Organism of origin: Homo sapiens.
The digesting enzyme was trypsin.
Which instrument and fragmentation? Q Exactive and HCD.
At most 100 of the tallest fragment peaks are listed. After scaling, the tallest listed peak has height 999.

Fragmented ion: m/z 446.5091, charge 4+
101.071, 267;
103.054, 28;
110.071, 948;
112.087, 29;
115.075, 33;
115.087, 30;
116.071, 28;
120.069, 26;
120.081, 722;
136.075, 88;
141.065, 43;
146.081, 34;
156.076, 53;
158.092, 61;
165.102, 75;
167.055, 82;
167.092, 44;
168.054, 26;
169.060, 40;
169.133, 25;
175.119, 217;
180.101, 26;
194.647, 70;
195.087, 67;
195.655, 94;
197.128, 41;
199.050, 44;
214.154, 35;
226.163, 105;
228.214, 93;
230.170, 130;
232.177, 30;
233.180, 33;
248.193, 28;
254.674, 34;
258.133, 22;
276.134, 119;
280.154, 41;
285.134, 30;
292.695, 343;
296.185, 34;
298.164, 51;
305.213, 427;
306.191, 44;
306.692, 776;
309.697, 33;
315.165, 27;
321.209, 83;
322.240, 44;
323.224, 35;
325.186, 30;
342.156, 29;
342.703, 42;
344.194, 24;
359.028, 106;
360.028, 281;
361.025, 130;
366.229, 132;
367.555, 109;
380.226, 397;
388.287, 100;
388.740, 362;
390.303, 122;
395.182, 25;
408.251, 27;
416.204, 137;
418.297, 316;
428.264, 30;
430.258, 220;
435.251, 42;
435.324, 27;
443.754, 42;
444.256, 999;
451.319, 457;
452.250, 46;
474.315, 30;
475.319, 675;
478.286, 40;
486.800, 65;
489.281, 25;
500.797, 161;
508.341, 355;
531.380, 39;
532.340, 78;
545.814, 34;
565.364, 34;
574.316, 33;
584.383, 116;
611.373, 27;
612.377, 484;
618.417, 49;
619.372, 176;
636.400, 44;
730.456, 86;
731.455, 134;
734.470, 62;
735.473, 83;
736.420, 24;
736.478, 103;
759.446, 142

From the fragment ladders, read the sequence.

The precursor sits at m/z 446.5091 with charge 4+, so the neutral mass is 1782.007 Da.

y fragments, read from the C-terminus, starting with one water and one proton (19.018):
y1 451.319: +432.301 = K(+304.21)
y2 508.341: +57.022 = G
y3 636.400: +128.059 = Q
Whole peptide (MH+) minus the last y ion: 1146.61 = a gap (residues unknown)

We read the b series from the N-terminus, starting from a proton (1.007):
b1 418.297: +417.290 = L/I with the terminal +304.21
b2 475.319: +57.022 = G
b3 612.377: +137.058 = H
b4 759.446: +147.069 = F

From b 759.446, y 636.400 and the neutral mass: 388.18 = a gap (residues unknown)

Putting the steps together: (tmtpro)-LGHF[gap 388.18]QGK(tmtpro). This is not a full sequence. L is written for L/I.

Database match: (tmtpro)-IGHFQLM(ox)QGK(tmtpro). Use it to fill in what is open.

The gap of 388.18 is QLM(ox), calculated 388.178.
The whole peptide comes to 1782.011 Da, against 1782.007 measured.

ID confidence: almost certain, 99%
Assigned peaks: 101.071 -> imm. Q; 110.071 -> imm. H; 120.081 -> imm. F; 167.092 -> int. GH-CO; 195.087 -> int. GH; 226.163 -> y1++; 254.674 -> y2++; 276.134 -> int. FQ; 285.134 -> int. HF; 305.213 -> whole tag; 306.692 -> b3++; 342.156 -> int. GHF; 380.226 -> b4++; 390.303 -> a1; 418.297 -> b1; 435.251 -> b5-H2O++; 444.256 -> b5++; 451.319 -> y1; 475.319 -> b2; 500.797 -> b6++; 508.341 -> y2; 574.316 -> b7++; 584.383 -> a3; 612.377 -> b3; 619.372 -> y3-NH3; 636.400 -> y3; 731.455 -> a4; 759.446 -> b4